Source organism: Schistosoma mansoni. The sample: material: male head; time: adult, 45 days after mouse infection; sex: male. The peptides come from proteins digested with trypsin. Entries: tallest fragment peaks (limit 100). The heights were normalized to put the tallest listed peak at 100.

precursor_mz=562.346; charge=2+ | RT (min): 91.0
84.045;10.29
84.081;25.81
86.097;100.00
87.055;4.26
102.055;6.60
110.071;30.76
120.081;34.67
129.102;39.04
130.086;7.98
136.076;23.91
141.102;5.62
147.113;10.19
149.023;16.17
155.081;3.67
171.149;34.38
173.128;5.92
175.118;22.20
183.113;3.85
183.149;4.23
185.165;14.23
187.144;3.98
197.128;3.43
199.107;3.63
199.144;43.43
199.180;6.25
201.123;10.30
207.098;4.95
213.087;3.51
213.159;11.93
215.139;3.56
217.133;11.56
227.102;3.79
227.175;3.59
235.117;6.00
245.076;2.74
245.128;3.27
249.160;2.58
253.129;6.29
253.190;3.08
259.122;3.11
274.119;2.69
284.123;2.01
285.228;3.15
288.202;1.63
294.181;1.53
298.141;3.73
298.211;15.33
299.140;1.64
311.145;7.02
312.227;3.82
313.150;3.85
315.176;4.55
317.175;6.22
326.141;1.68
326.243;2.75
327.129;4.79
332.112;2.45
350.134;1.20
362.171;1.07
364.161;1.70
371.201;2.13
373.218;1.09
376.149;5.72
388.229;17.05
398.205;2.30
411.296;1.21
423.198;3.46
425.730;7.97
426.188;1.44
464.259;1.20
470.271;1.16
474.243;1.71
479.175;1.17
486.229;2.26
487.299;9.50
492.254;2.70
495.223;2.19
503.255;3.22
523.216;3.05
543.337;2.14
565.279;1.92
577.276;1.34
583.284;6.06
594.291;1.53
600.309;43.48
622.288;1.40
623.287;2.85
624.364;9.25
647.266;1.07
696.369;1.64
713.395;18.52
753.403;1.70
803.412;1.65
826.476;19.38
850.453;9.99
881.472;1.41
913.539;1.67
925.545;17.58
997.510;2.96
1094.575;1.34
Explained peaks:
- 175.12: y1 +R
- 388.23: y3 +NV
- 503.26: y4 +D
- 600.31: y5 +P
- 713.40: y6 +L
- 826.48: y7 +I
- 925.55: y8 +V
- 199.14: b2 +VV
- 298.21: b3 +V
- 411.30: b4 +I
- 371.20: y3-NH3
- 486.23: y4-NH3
- 583.28: y5-NH3
- 696.37: y6-NH3
- 171.15: a2
- 185.17: int. VI-CO
- 199.18: int. IL-CO
- 213.09: int. PD
- 213.16: int. VI
- 227.18: int. IL
- 312.23: int. VVI
- 326.24: int. VIL
- 327.13: int. PDN
- 86.10: imm L/I
- 87.06: imm N
Best candidate: VVVILPDNVR
Estimated probability: 0.99
Mods: none
Formula: C51H90N14O14
Species: Schistosoma mansoni
Measured neutral mass: 1122.677 Da
Stretches of unproven order: N8-V9